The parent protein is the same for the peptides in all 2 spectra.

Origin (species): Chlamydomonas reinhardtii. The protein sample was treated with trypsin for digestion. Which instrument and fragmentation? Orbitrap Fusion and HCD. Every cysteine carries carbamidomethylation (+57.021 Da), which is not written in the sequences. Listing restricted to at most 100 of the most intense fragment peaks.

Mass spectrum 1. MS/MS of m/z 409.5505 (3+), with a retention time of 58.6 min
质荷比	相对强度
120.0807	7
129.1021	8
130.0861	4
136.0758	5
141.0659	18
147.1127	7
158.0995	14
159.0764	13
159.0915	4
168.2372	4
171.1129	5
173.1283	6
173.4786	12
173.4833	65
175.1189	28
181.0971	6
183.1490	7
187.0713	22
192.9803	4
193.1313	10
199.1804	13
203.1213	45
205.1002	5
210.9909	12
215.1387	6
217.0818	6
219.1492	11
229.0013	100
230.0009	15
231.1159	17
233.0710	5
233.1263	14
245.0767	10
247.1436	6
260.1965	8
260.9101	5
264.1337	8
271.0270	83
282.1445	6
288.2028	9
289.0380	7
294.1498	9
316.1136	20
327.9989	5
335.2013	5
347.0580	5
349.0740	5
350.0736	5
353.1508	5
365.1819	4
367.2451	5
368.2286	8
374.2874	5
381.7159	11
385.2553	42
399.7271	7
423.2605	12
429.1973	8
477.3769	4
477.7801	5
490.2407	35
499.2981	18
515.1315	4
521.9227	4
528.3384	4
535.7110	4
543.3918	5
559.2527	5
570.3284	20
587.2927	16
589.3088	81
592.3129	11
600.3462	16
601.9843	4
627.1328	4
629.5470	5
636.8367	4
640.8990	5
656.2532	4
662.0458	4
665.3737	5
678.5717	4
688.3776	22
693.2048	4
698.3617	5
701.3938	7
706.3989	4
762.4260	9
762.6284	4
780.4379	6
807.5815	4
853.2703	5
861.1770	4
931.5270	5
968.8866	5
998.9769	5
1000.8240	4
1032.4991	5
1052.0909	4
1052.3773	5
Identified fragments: y1 (175.12) | y2 (288.20) | y3 (385.26) | y3++ (193.13) | y4 (499.30) | y5 (600.35) | y6 (701.39) | y7++ (399.73) | b2 (187.07) | b3 (316.11) | b4 (429.20) | y3-H2O (367.25) | y3-NH3 (368.23) | y7-H2O (780.44) | a2 (159.08)
Proposed peptides: {"ADELPTTNPIR": 0.99}

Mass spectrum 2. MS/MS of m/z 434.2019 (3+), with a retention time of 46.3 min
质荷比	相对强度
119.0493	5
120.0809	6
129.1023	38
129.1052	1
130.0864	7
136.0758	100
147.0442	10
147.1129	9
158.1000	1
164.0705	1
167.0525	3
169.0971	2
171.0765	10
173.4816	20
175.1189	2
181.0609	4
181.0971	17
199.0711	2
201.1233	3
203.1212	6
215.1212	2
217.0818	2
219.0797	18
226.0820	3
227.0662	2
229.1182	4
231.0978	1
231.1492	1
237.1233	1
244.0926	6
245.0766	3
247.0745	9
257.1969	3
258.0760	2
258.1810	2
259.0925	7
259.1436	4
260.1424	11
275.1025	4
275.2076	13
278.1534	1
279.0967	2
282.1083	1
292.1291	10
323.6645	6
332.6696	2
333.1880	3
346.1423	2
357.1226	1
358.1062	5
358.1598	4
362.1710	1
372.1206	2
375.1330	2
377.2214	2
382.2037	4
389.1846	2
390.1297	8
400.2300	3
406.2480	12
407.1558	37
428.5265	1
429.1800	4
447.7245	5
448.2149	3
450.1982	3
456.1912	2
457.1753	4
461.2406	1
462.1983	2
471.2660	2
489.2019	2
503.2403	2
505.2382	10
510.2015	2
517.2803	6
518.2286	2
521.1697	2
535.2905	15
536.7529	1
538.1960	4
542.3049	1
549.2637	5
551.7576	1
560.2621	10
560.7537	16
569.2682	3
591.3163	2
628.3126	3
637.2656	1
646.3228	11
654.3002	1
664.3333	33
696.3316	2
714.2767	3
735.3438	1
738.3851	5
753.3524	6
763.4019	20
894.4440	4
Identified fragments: y1 (147.11) | y2 (275.21) | y3 (406.25) | y4 (535.29) | y5 (664.33) | y5++ (332.67) | y6 (763.40) | y6++ (382.20) | y7 (894.44) | y7++ (447.72) | y8++ (505.24) | y9++ (569.27) | b2 (292.13) | b3 (407.16) | b4 (538.20) | b5 (637.27) | y1-H2O (129.10) | y1-NH3 (130.09) | y2-H2O (257.20) | y2-NH3 (258.18) | y4-H2O (517.28) | y4-H2O++ (259.14) | y5-H2O (646.32) | y5-H2O++ (323.66) | y9-H2O++ (560.26) | y9-NH3++ (560.75) | b2-NH3 (275.10) | b3-NH3 (390.13) | b4-NH3 (521.17) | a4 (510.20) | precursor-NH3+++ (428.53) | VE-CO internal (201.12) | DM-CO internal (219.08) | VE internal (229.12) | EE-CO internal (231.10) | QD internal (244.09) | DM internal (247.07) | EE internal (259.09) | MK internal (260.14) | DMV internal (346.14) | VEE internal (358.16) | QDM internal (375.13) | EMK internal (389.18) | MVEE internal (489.20) | EEMK internal (518.23) | imm(Y) (136.08)
Proposed peptides: {"YQDMVEEMKK": 0.99}

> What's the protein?
14-3-3-like protein (erb14, Q7X7A7).

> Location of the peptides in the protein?
YQDMVEEMKK (23-32), ADELPTTNPIR (164-174).

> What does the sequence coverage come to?
Of the 247 residues in the protein, the peptides cover 21, or 9%.